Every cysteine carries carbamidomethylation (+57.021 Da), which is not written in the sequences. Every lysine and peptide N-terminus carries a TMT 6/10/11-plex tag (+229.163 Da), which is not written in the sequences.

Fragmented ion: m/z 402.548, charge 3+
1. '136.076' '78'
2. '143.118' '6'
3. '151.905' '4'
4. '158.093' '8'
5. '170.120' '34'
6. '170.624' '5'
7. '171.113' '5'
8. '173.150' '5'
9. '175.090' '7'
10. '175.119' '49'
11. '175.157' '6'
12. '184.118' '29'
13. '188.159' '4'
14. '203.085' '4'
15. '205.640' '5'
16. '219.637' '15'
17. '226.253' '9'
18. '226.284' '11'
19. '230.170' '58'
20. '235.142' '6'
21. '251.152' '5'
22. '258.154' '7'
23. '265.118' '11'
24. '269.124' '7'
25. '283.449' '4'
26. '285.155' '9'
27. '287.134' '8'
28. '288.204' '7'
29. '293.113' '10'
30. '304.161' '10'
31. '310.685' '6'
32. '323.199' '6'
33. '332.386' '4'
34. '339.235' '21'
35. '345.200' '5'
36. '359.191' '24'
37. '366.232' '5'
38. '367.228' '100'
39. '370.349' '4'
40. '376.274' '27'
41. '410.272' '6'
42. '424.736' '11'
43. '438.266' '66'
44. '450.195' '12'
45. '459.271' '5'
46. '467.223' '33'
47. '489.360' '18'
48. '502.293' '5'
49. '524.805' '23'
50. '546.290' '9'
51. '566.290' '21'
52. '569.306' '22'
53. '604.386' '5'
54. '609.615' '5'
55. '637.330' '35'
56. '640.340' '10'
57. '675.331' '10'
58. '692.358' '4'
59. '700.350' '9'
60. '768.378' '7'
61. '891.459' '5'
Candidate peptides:
1. HAMAVYER (99%)
Elemental formula: C50[13C]4H85N14[15N]O14S; Backbone bonds with an ion: 7 of 7; Taxon: Homo sapiens; Measured neutral mass: 1204.622 Da
Annotated peaks: y1 +R (175.119); y2 +E (304.161); y3 +Y (467.223); y4 +V (566.290); y5 +A (637.330); y6 +M (768.378); b1 +H (367.228); b1^2 (184.118); b2 +A (438.266); b2^2 (219.637); b3 +M (569.306); b3^2 (285.155); b4 +A (640.340); y1-17 (158.093); y2-17 (287.134); y3-17 (450.195); a1 (339.235); a2 (410.272); int(AV-28) (143.118); int(AV) (171.113); int(AM-28) (175.090); int(AM) (203.085); int(YE-28) (265.118); int(YE) (293.113); imm Y (136.076); whole tag (230.170)

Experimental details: organism=Homo sapiens. Sample details: strain: SaOS-2; material: osteosarcoma cells; tmt mix: MST4 overexpression and empty vector control, three replicates each. enzyme=trypsin. Precursors were fragmented using HCD; instrument: Orbitrap Fusion.